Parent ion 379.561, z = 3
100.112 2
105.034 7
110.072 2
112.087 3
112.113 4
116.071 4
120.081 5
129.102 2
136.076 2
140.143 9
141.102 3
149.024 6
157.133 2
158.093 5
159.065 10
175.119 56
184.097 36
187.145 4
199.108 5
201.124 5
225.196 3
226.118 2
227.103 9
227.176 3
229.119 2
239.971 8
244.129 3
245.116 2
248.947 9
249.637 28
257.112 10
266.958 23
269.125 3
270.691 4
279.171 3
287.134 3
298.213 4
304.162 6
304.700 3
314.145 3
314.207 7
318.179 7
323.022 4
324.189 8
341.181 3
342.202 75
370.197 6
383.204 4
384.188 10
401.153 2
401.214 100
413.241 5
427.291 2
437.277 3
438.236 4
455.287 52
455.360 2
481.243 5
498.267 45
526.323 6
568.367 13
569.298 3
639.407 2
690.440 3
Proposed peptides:
- IK[Succinyl]IIAPPER [99%]
Molecular formula: C52H89N13O15
Backbone bonds with an ion: 7 of 8
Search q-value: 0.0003
Measured neutral mass: 1135.661 Da
Order not fixed by the main ion series: I1-K2
What each peak is: 175.12 = y1; 304.16 = y2; 401.21 = y3; 498.27 = y4; 249.64 = y4 2+; 569.30 = y5; 342.20 = b2; 455.29 = b3; 568.37 = b4; 639.41 = b5; 158.09 = y1-NH3; 287.13 = y2-NH3; 383.20 = y3-H2O; 384.19 = y3-NH3; 481.24 = y4-NH3; 324.19 = b2-H2O; 437.28 = b3-H2O; 314.21 = a2; 427.29 = a3; 199.11 = internal PE-CO; 227.10 = internal PE; 227.18 = internal II; 298.21 = internal IIA; 526.32 = internal K[Succinyl]IIA; 112.09 = imm. R-NH3

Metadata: organism=Mus musculus. Conditions of this sample: strain: C57BL/6; material: brain tissue; treatment: sham (saline injection); time: 3 days after surgery; extract: succinyllysine-enriched peptides. Cleaved with trypsin. The measurements used Q Exactive HF as the mass spectrometer and HCD for fragmentation.